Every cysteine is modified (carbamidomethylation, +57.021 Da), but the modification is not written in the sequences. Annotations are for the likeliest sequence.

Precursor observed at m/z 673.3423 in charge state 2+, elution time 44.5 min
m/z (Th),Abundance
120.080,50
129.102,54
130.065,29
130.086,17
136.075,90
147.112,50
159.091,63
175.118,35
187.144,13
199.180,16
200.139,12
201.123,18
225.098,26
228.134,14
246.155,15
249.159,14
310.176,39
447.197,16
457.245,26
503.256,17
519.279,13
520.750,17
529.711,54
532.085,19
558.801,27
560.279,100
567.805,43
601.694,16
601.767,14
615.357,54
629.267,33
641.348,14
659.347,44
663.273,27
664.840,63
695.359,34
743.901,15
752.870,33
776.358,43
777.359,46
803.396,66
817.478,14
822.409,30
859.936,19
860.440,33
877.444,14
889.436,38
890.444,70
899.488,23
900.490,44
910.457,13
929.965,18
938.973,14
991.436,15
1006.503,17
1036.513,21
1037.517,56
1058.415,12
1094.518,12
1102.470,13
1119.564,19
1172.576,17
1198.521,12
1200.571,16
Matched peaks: 147.112 -> y1 +K; 310.176 -> y2 +Y; 457.245 -> y3 +F; 899.488 -> y7; 447.197 -> b4; 663.273 -> b6 +SE; 776.358 -> b7 +I; 889.436 -> b8 +I; 1036.513 -> b9 +F; 129.102 -> y1-H2O; 130.086 -> y1-NH3; 120.080 -> Imm-F; 136.075 -> Imm-Y
Rank 1: [Gln->pyro-Glu]-QTPHSEIIFYK (0.99)
Mods: cyclisation to pyroglutamate on the N-terminus; Calculated mass: 1344.6714 Da; Share of listed intensity explained: 26%; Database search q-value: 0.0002; Source protein: Set1/Ash2 histone methyltransferase complex subunit ASH2 (ASH2L, Q9UBL3); Measured neutral mass: 1344.670 Da; Stretches of unproven order: Q1-H4, S5-E6

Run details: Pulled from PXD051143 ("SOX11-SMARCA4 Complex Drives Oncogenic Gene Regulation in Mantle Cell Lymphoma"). The sample was prepared from Homo sapiens. Sample details: strain: JVM2; material: nuclear protein extract; genotype: BioID2-SOX11 fusion; treatment: doxycycline 0.1 ug/mL and biotin 50 uM; time: 24 h; extract: streptavidin pull-down of biotinylated proteins. Cleaved with trypsin. How were the spectra acquired? On Orbitrap Fusion Lumos, using HCD.